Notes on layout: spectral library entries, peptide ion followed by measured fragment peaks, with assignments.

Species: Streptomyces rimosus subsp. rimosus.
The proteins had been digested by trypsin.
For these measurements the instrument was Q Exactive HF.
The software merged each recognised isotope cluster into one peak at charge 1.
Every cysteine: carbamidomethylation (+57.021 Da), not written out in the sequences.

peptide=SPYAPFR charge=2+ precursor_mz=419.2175
mass=60.045, abundance=72, annotation=a1 | mass=70.066, abundance=600, annotation=imm(P)
mass=71.086, abundance=219 | mass=72.082, abundance=220
mass=84.082, abundance=70 | mass=85.102, abundance=118
mass=86.097, abundance=999 | mass=110.072, abundance=183
mass=120.081, abundance=116, annotation=imm(F) | mass=129.103, abundance=106
mass=136.076, abundance=298, annotation=imm(Y) | mass=147.113, abundance=80
mass=149.024, abundance=175 | mass=157.098, abundance=186, annotation=a2
mass=157.134, abundance=414 | mass=158.092, abundance=58, annotation=y1-NH3
mass=175.120, abundance=583, annotation=y1 | mass=183.150, abundance=144
mass=185.093, abundance=95, annotation=b2 | mass=185.129, abundance=180
mass=200.140, abundance=52 | mass=211.145, abundance=145
mass=217.137, abundance=82 | mass=218.151, abundance=72
mass=233.129, abundance=78 | mass=245.132, abundance=62
mass=254.147, abundance=76 | mass=262.152, abundance=121
mass=289.135, abundance=74 | mass=384.209, abundance=52
mass=402.218, abundance=115, annotation=y3-NH3 | mass=421.258, abundance=70
mass=468.247, abundance=82 | mass=490.278, abundance=217, annotation=y4
mass=513.280, abundance=173 | mass=534.343, abundance=62
mass=652.369, abundance=112 | mass=653.344, abundance=284, annotation=y5
mass=725.433, abundance=132 | mass=750.395, abundance=83, annotation=y6
Certainty: highly likely

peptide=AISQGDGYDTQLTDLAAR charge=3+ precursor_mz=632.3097
mass=136.076, abundance=198, annotation=imm(Y) | mass=141.103, abundance=77
mass=157.134, abundance=470, annotation=a2 | mass=169.098, abundance=147
mass=175.119, abundance=221, annotation=y1 | mass=185.129, abundance=233, annotation=b2
mass=197.129, abundance=81, annotation=int LT-H2O | mass=201.124, abundance=81, annotation=int IS
mass=215.140, abundance=89, annotation=int LT | mass=216.098, abundance=115, annotation=int SQ
mass=217.083, abundance=74, annotation=int DT | mass=231.114, abundance=90
mass=240.135, abundance=107 | mass=246.157, abundance=71, annotation=y2
mass=248.139, abundance=87 | mass=248.161, abundance=72
mass=276.135, abundance=69 | mass=317.194, abundance=141, annotation=y3
mass=430.279, abundance=434, annotation=y4 | mass=441.212, abundance=79
mass=476.272, abundance=81 | mass=536.274, abundance=84
mass=545.306, abundance=388, annotation=y5 | mass=560.279, abundance=73
mass=604.330, abundance=73 | mass=646.353, abundance=999, annotation=y6
mass=716.429, abundance=132 | mass=759.440, abundance=657, annotation=y7
mass=788.451, abundance=123 | mass=869.485, abundance=73, annotation=y8-H2O
mass=870.473, abundance=77, annotation=y8-NH3 | mass=887.503, abundance=121, annotation=y8
mass=889.506, abundance=261 | mass=907.370, abundance=74
mass=988.566, abundance=233 | mass=1085.552, abundance=81, annotation=y10-H2O
mass=1245.688, abundance=199 | mass=1432.841, abundance=293
mass=1729.017, abundance=351 | mass=1800.054, abundance=75
Certainty: almost certain

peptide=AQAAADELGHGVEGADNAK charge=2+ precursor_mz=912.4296
mass=129.102, abundance=13, annotation=y1-H2O | mass=147.112, abundance=14, annotation=y1
mass=175.118, abundance=18 | mass=183.077, abundance=15, annotation=b2-NH3
mass=191.083, abundance=33 | mass=200.104, abundance=58, annotation=b2
mass=209.103, abundance=14 | mass=271.140, abundance=59, annotation=b3
mass=325.152, abundance=11, annotation=b4-NH3 | mass=332.193, abundance=29, annotation=y3
mass=340.126, abundance=12 | mass=342.177, abundance=14, annotation=b4
mass=363.187, abundance=17 | mass=439.194, abundance=14
mass=447.222, abundance=13, annotation=y4 | mass=553.239, abundance=15
mass=575.279, abundance=27, annotation=y6 | mass=635.833, abundance=22
mass=704.321, abundance=26, annotation=y7 | mass=758.328, abundance=14
mass=777.363, abundance=18, annotation=y16^2+ | mass=797.929, abundance=15
mass=848.424, abundance=131 | mass=860.413, abundance=40, annotation=y9
mass=894.440, abundance=29 | mass=903.922, abundance=24, annotation=precursor-NH3^2+
mass=997.468, abundance=29, annotation=y10 | mass=1054.496, abundance=64, annotation=y11
mass=1120.549, abundance=11, annotation=b12 | mass=1167.572, abundance=21, annotation=y12
mass=1296.623, abundance=13, annotation=y13 | mass=1411.640, abundance=35, annotation=y14
mass=1482.680, abundance=36, annotation=y15 | mass=1553.710, abundance=15, annotation=y16
mass=1624.755, abundance=33, annotation=y17 | mass=1804.867, abundance=43
mass=1822.895, abundance=999
Certainty: almost certain

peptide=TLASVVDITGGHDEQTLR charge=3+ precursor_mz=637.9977
mass=143.118, abundance=50 | mass=159.113, abundance=56, annotation=int SV-CO
mass=175.120, abundance=146, annotation=y1 | mass=187.109, abundance=92, annotation=int SV
mass=187.145, abundance=999, annotation=a2 | mass=215.140, abundance=351, annotation=b2
mass=240.135, abundance=136, annotation=int ASV-H2O | mass=258.146, abundance=76, annotation=int ASV
mass=286.177, abundance=68, annotation=b3 | mass=290.147, abundance=79
mass=311.136, abundance=51 | mass=314.171, abundance=58, annotation=int VVD
mass=401.205, abundance=48, annotation=int SVVD | mass=469.254, abundance=71
mass=472.242, abundance=54, annotation=int EQTL | mass=517.312, abundance=41, annotation=y4
mass=569.259, abundance=107 | mass=617.324, abundance=49
mass=646.353, abundance=115, annotation=y5 | mass=649.297, abundance=48
mass=740.355, abundance=57 | mass=746.371, abundance=66
mass=761.380, abundance=106, annotation=y6 | mass=786.355, abundance=122
mass=789.431, abundance=60 | mass=874.429, abundance=103
mass=898.438, abundance=118, annotation=y7 | mass=955.459, abundance=130, annotation=y8
mass=1012.474, abundance=64 | mass=1012.482, abundance=380, annotation=y9
mass=1059.511, abundance=88 | mass=1061.487, abundance=49
mass=1113.530, abundance=724, annotation=y10 | mass=1226.614, abundance=206, annotation=y11
mass=1275.619, abundance=70 | mass=1341.642, abundance=392, annotation=y12
mass=1440.712, abundance=254, annotation=y13 | mass=1539.783, abundance=53, annotation=y14
mass=1626.807, abundance=79, annotation=y15 | mass=1697.847, abundance=110, annotation=y16
Certainty: almost certain